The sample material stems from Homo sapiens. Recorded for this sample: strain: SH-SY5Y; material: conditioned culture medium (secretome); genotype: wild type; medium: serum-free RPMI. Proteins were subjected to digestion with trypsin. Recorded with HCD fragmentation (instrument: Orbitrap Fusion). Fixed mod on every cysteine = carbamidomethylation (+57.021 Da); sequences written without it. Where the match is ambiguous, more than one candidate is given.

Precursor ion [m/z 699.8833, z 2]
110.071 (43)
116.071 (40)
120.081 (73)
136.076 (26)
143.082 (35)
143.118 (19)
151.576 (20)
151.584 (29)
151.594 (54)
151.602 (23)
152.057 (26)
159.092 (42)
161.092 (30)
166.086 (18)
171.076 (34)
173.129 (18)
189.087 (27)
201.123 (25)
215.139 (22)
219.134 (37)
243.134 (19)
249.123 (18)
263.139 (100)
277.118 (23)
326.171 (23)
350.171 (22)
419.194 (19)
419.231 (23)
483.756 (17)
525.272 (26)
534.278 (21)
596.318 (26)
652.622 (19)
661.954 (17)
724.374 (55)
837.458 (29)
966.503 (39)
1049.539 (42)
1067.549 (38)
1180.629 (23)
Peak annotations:
m/z 201.123: y2-H2O
m/z 219.134: y2
m/z 326.171: internal EPV
m/z 419.231: b7²⁺
m/z 483.756: b8²⁺
m/z 525.272: b9-H2O²⁺
m/z 534.278: b9²⁺
m/z 596.318: b5
m/z 724.374: b6
m/z 837.458: b7
m/z 966.503: b8
m/z 1049.539: b9-H2O
m/z 1067.549: b9
m/z 1180.629: b10
Top candidate: NREPVQLETLSI
Conf.: almost certain, 99%
Modified residues: none | Theoretical neutral mass: 1397.7514 Da | Protein: Small nuclear ribonucleoprotein Sm D1 (SNRPD1, P62314) | Residues: 49-60 | Taxon: Homo sapiens | Termini: one end was not made by the enzyme